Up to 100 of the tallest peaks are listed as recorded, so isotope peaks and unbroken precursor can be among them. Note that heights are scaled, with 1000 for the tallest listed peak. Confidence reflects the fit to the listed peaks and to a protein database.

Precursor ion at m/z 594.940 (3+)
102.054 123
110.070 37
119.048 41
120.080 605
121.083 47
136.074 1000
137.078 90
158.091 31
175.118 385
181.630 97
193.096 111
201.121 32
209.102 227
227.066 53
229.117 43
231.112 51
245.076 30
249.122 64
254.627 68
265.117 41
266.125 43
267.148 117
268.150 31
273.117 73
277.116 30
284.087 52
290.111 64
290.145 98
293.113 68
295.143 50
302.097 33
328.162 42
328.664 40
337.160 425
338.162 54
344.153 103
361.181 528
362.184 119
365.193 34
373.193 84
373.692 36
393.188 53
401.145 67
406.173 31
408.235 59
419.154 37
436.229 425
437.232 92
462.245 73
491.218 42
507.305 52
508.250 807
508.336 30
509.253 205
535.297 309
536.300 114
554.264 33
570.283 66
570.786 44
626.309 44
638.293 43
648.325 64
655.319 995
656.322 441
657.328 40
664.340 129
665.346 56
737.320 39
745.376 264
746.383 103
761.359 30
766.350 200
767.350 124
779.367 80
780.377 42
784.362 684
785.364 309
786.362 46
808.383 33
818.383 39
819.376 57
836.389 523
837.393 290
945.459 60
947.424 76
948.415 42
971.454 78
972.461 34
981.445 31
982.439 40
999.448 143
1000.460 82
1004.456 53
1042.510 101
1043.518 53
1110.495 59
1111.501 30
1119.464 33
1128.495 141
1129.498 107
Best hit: AHQVVEDGYEFFADR
Conf.: 99%
Modifications: none
Monoisotopic mass: 1781.8009 Da
Cleavages seen: 13 of 14
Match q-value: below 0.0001
Residues whose order the peaks leave open: A1-H2
Annotated peaks: 136.074 is Imm-Y, 655.319 is y5, 508.250 is y4, 784.362 is y6, 120.080 is Imm-F, 361.181 is y3, 836.389 is b8, 656.322 is y5+i, 436.229 is b4, 337.160 is b3, 175.118 is y1, 535.297 is b5, 785.364 is y6+i, 837.393 is b8+i, 209.102 is b2, 509.253 is y4+i, 766.350 is y6-H2O, 999.448 is b9, 1128.495 is b10, 664.340 is b6, 767.350 is y6-H2O+i, 102.054 is Imm-E, 362.184 is y3+i, 267.148 is internal-FF-CO, 536.300 is b5+i, 1129.498 is b10+i, 344.153 is y3-NH3, 290.145 is y2, 437.232 is b4+i, 137.078 is Imm-Y+i, 1000.460 is b9+i, 779.367 is b7, 971.454 is a9, 947.424 is y7, 273.117 is y2-NH3, 254.627 is y4^2, 293.113 is internal-YE, 249.122 is internal-EF-CO, 408.235 is a4, 665.346 is b6+i, 338.162 is b3+i, 1004.456 is y8, 227.066 is internal-ED-H2O, 284.087 is internal-EDG-H2O, 507.305 is a5, 295.143 is internal-FF, 121.083 is Imm-F+i, 786.362 is y6+2i, 266.125 is internal-HQ, 229.117 is internal-VE, 491.218 is y4-NH3, 328.162 is y5^2, 265.117 is internal-YE-CO, 657.328 is y5+2i, 818.383 is b8-H2O, 110.070 is Imm-H, 972.461 is a9+i, 365.193 is internal-HQV, 302.097 is internal-EDG, 1119.464 is y9, 201.121 is internal-VE-CO, 158.091 is y1-NH3, 268.150 is internal-FF-CO+i, 981.445 is b9-H2O, 277.116 is internal-EF, 761.359 is b7-H2O, 245.076 is internal-ED

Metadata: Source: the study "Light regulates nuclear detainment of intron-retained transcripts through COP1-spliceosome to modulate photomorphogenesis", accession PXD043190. The sample under study is from Arabidopsis thaliana. Recorded for this sample: genotype: DCS2 overexpression (YFP tag); treatment: immunoprecipitation bait DCS2 (YFP tag). Cleavage enzyme: trypsin. For these measurements the instrument was Orbitrap Fusion and fragmentation was done by HCD.